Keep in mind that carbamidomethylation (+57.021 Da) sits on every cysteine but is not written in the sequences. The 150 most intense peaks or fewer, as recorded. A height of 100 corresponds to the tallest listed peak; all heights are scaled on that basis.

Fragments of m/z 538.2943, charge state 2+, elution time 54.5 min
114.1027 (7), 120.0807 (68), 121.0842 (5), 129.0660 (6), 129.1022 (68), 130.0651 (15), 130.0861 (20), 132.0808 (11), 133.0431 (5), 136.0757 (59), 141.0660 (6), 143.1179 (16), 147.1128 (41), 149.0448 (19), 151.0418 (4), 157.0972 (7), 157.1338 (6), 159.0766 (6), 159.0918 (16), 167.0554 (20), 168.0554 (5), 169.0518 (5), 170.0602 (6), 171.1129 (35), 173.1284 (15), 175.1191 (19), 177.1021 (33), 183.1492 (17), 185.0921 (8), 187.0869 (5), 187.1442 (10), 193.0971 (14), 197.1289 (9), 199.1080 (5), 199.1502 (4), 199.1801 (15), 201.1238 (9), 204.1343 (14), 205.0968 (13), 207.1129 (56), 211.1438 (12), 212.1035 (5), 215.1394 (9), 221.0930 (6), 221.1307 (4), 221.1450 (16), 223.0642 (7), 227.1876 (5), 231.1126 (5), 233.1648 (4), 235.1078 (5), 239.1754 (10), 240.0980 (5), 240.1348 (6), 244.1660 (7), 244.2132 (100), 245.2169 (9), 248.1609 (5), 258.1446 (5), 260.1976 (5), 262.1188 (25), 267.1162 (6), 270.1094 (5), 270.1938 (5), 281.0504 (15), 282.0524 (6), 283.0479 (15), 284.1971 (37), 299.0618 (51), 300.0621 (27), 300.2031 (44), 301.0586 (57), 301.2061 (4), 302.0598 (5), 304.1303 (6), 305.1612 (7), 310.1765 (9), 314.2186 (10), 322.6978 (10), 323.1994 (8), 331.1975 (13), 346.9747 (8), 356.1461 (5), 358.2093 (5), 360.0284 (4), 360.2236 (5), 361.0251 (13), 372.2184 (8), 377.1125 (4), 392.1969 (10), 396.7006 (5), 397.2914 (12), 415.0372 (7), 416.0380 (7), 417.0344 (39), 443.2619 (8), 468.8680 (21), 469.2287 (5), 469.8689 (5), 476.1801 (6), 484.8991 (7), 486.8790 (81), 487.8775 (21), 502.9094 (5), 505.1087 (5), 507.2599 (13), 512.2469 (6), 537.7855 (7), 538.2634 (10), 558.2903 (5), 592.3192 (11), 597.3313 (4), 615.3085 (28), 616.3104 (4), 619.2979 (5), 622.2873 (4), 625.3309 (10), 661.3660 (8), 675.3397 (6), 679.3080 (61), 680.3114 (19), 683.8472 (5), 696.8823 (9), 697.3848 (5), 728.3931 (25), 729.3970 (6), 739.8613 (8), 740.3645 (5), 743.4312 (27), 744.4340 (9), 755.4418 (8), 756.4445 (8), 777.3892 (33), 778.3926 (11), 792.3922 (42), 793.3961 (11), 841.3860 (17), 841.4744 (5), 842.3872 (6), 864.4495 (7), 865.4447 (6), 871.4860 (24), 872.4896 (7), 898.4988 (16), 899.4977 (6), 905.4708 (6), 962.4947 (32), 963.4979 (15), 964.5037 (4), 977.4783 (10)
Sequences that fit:
- IGLLGDM[Oxidation]GVGK (very high)
Modified residues: oxidation on M7
Formula: C46H82N12O15S
Explained intensity: 26%
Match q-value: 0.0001
Measured neutral mass: 1074.574 Da
Fragment ions: 147.1128: y(1) +K; 204.1343: y(2) +G; 360.2236: y(4) +GV; 507.2599: y(5) +M[Oxidation]; 622.2873: y(6) +D; 679.3080: y(7) +G; 792.3922: y(8) +L; 396.7006: y(8)^2; 905.4708: y(9) +L; 962.4947: y(10) +G; 171.1129: b(2) +IG; 284.1971: b(3) +L; 129.1022: y(1)-H2O; 130.0861: y(1)-NH3; 443.2619: y(5)-CH4SO; 558.2903: y(6)-CH4SO; 615.3085: y(7)-CH4SO; 728.3931: y(8)-CH4SO; 841.4744: y(9)-CH4SO; 898.4988: y(10)-CH4SO; 143.1179: a(2); 616.3104: y(7)-CH4SO 13C; 680.3114: y(7) 13C; 729.3970: y(8)-CH4SO 13C; 793.3961: y(8) 13C; 899.4977: y(10)-CH4SO 13C; 963.4979: y(10) 13C; 964.5037: y(10) 13C2

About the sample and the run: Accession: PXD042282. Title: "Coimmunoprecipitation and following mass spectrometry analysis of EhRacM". Organism: Entamoeba histolytica HM-1:IMSS. Recorded for this sample: strain: HM-1:IMSS; material: trophozoites; genotype: HA-EhRacM overexpression; treatment: DSP crosslinking; medium: BIS medium; extract: anti-HA co-immunoprecipitation eluate. Proteins were digested with trypsin. Analysis was carried out on Orbitrap Fusion Lumos.